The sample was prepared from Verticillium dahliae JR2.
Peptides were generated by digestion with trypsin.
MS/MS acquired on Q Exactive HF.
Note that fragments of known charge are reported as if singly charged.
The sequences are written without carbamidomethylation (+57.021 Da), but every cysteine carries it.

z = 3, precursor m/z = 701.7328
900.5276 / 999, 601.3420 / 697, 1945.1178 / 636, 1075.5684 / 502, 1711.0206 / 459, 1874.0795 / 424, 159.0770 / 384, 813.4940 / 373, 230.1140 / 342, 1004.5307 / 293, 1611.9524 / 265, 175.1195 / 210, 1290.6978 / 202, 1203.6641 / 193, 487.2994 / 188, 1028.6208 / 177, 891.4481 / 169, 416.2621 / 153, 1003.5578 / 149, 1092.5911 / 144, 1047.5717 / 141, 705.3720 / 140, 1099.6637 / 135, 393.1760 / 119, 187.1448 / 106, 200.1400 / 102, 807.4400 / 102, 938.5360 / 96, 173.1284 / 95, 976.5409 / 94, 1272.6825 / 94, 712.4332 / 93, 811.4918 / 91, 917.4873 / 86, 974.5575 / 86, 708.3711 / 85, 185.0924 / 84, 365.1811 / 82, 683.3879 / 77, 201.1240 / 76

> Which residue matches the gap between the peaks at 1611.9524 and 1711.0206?
Gap: 99.0682 | Match: valine (V) | Residue mass: 99.0684

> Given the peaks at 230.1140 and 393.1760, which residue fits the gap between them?
They sit 163.0620 apart, and that matches tyrosine (Y) (residue mass 163.0633).

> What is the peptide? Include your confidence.
* SAAYVGRWIAKSLVNAGLAR, probability 0.99

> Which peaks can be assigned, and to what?
900.5276 = y9; 601.3420 = y6; 1945.1178 = y18; 1075.5684 = b10; 1711.0206 = y16; 1874.0795 = y17; 159.0770 = b2; 813.4940 = y8; 230.1140 = b3; 1004.5307 = b9; 1611.9524 = y15; 175.1195 = y1; 1290.6978 = b12; 1203.6641 = b11; 487.2994 = y5; 1028.6208 = y10; 891.4481 = b8; 416.2621 = y4; 1047.5717 = a10; 705.3720 = b7; 1099.6637 = y11; 393.1760 = b4; 200.1400 = int AK; 173.1284 = int SL-28; 976.5409 = a9; 1272.6825 = b12-18; 365.1811 = a4; 683.3879 = y7-17; 201.1240 = int SL

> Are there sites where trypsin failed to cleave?
missed=2; after R7 and K11.

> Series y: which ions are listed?
y1, y4, y5, y6, y8, y9, y10, y11, y15, y16, y17 and y18.